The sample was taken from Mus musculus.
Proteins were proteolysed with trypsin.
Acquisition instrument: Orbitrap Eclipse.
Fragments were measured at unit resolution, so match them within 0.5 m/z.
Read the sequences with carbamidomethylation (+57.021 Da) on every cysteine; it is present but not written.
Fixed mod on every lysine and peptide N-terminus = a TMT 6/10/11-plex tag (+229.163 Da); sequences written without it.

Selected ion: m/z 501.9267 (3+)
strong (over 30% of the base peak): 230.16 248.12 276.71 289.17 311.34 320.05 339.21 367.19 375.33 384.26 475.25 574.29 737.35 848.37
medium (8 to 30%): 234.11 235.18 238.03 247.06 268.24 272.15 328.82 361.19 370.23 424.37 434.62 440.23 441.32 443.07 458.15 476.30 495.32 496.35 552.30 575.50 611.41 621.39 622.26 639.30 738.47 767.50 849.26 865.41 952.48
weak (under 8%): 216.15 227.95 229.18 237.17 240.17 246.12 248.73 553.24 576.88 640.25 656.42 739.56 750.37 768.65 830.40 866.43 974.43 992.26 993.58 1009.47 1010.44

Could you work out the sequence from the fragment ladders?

Precursor neutral mass is 1502.758 Da (m/z 501.9267, charge state 3+).

y ions, from the C-terminus, starting at water plus a proton (19.018):
y2 289.17: +270.15 = possibly N + R
y3 475.25: +186.08 = W
y4 574.29: +99.04 = V
y5 737.35: +163.06 = Y
y6 865.41: +128.06 = Q
y7 952.48: +87.07 = S
y8 1009.47: +56.99 = G
From: last y ion; to: whole peptide (MH+); difference: 494.30 = possibly H + Q, after taking off the terminal +229.16

b series, reading in from the N-terminus, initial value a proton (1.007):
b1 367.19: +366.18 = H with the terminal +229.16
b2 495.32: +128.13 = Q
b3 552.30: +56.98 = G
b4 639.30: +87.00 = S
b5 767.50: +128.20 = Q

Result: HQGSQYVW[270.15], incomplete where a mass is shown.

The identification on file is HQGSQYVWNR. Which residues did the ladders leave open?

NR accounts for the 270.15 gap (calc. 270.144).
Calculated mass 1502.758 Da; observed 1502.758 Da.

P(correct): 0.99
Labelled peaks:
238.03,y3²⁺
248.12,b2²⁺
272.15,y2-NH3
276.71,b3²⁺
289.17,y2
320.05,b4²⁺
339.21,a1
367.19,b1
375.33,b5-H2O²⁺
384.26,b5²⁺
458.15,y3-NH3
475.25,y3
476.30,y3 iso1
495.32,b2
552.30,b3
553.24,b3 iso1
574.29,y4
621.39,b4-H2O
639.30,b4
640.25,b4 iso1
656.42,b9-H2O²⁺
737.35,y5
738.47,y5 iso1
750.37,b5-NH3
767.50,b5
768.65,b5 iso1
865.41,y6
866.43,y6 iso1
952.48,y7
1009.47,y8
1010.44,y8 iso1